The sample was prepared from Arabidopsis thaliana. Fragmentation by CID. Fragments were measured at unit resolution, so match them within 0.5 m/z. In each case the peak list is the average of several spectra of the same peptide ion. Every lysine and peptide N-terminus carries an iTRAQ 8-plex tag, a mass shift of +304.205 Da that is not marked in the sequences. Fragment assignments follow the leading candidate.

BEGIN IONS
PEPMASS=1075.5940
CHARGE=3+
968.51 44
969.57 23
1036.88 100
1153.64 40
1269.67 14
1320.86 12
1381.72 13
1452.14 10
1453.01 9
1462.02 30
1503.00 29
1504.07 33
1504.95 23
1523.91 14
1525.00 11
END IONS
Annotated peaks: 968.51 [y6], 969.57 [y6 iso1], 1036.88 [b13²⁺], 1153.64 [y9], 1320.86 [b6], 1381.72 [y11], 1503.00 [a8]
Proposed sequence: EDPELKPILAEIDAGGPSAMMK (about even, 60%)